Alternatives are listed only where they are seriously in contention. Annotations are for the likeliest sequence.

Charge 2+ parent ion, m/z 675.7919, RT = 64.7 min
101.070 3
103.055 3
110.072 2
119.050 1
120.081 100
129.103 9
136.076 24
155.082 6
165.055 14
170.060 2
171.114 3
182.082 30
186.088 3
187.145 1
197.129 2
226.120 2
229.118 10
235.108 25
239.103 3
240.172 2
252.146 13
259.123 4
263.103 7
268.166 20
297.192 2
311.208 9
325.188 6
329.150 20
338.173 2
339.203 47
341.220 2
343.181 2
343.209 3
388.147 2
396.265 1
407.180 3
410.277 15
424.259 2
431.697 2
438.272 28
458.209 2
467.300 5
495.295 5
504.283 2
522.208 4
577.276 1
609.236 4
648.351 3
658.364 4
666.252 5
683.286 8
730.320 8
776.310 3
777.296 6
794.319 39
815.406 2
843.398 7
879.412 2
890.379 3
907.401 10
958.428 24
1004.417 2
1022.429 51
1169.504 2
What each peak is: imm Q = 101.070, imm F = 120.081, imm Y = 136.076, y1 = 182.082, GQ internal = 186.088, ID internal = 229.118, DF-28 internal = 235.108, DF internal = 263.103, y2 = 329.150, b3-64 = 343.181, DSGQ internal = 388.147, b3 = 407.180, b4-64 = 458.209, b4 = 522.208, b5 = 609.236, b6 = 666.252, b7-64 = 730.320, b7-18 = 776.310, b7-17 = 777.296, b7 = 794.319, a8 = 879.412, b8-17 = 890.379, b8 = 907.401, b9-64 = 958.428, b9-18 = 1004.417, b9 = 1022.429, b10 = 1169.504
Shortlist:
1. KMM[Oxidation]DSGQIDFY | weak, 55%
2. KM[Oxidation]MDSGQIDFY | weak, 45%
Source protein: Glucocorticoid modulatory element-binding protein 1 (GMEB1, Q9Y692) | Position in protein: 158-168 | Measured neutral mass: 1349.569 Da

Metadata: The origin of the sample is Homo sapiens. The sample: extract: MHC class I immunoprecipitated peptides. Undigested sample; no protease applied. Spectrometer: orbitrap.